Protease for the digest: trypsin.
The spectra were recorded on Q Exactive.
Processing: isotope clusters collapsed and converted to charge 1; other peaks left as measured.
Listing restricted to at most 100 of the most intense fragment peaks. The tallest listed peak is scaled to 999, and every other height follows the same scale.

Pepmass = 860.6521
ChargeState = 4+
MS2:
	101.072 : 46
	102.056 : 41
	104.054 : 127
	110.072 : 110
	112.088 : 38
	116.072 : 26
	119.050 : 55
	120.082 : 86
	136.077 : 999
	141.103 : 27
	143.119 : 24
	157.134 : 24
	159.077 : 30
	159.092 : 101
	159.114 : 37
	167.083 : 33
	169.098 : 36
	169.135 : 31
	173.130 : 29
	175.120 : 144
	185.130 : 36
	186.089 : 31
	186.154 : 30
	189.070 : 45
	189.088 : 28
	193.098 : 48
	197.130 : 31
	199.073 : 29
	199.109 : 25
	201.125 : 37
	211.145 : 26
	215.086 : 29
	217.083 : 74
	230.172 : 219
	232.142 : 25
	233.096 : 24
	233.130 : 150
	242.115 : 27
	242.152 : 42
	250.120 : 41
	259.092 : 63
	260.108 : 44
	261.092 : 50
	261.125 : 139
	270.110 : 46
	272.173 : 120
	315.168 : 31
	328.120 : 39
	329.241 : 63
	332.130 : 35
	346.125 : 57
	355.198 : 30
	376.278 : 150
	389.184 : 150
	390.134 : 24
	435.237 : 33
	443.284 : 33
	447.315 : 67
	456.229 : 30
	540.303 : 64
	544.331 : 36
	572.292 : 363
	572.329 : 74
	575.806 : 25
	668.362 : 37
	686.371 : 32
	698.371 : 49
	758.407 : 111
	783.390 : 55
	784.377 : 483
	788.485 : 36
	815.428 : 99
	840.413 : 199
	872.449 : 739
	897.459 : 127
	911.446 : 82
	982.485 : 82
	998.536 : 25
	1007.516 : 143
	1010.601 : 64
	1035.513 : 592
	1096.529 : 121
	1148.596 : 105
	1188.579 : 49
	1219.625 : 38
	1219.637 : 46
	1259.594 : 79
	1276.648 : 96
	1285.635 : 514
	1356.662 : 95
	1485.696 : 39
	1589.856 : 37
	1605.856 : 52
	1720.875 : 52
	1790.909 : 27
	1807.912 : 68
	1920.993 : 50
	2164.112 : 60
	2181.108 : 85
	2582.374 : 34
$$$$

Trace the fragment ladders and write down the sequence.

A neutral mass of 3438.579 Da follows from the precursor at m/z 860.6521 with charge 4+.

y ladder from the C-terminus, baseline water + proton = 19.018:
y1 175.120: +156.102 = R
y2 272.173: +97.053 = P
y3 435.237: +163.064 = Y
y4 572.292: +137.055 = H
y6 784.377: +212.085 = maybe D + P; order not shown
y7 897.459: +113.082 = L/I
y9 1188.579: +291.120 = maybe Q + Y; order not shown
y10 1285.635: +97.056 = P
y11 1356.662: +71.027 = A
End of the y ladder to MH+: 2082.92 = a gap that this step does not resolve

b series from the N-terminal end, starting value H+ (1.007):
b1 329.241: +328.234 = V with the terminal +229.16
b2 443.284: +114.043 = N
b3 572.329: +129.045 = E
b4 758.407: +186.078 = W
b5 815.428: +57.021 = G
b6 872.449: +57.021 = G
b7 1035.513: +163.064 = Y
b8 1148.596: +113.083 = L/I
b9 1219.625: +71.029 = A
b10 1276.648: +57.023 = G

Joining the ladders at b 1276.648 and y 1356.662: 807.28 = a gap that this step does not resolve

Partial sequence: (tmt)-VNEWGGYLAG[807.28 Da]AP[291.120 Da]L[212.085 Da]HYPR. Leu and Ile weigh the same, so both are written L.

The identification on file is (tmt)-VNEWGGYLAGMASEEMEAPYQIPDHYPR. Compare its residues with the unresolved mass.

Gap 807.28 -> MASEEME (807.278)
Gap 291.120 -> YQ (291.122)
Gap 212.085 -> PD (212.080)
Peptide mass: 3438.585 Da (calculated).

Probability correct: 99%
What each peak is:
101.072: immonium Q
102.056: immonium E
104.054: immonium M
110.072: immonium H
112.088: immonium R-17
136.077: immonium Y
141.103: int AP-28
157.134: int LA-28
159.077: int AS
159.092: immonium W
169.098: int AP
175.120: y1
185.130: int LA
189.070: int GM
189.088: int SE-28
199.073: int SE-18
211.145: int IP
217.083: int SE
230.172: tag ion
233.096: int EM-28
233.130: int PY-28
242.152: int QI
259.092: int EE
260.108: int AGM
261.092: int EM
261.125: int PY
272.173: y2
329.241: b1
332.130: int MEA
346.125: int SEE
389.184: int PYQ
390.134: int EEM
435.237: y3
443.284: b2
544.331: a3
572.292: y4
572.329: b3
758.407: b4
784.377: y6
815.428: b5
872.449: b6
897.459: y7
1007.516: y8-18
1035.513: b7
1148.596: b8
1188.579: y9
1219.625: b9
1276.648: b10
1285.635: y10
1356.662: y11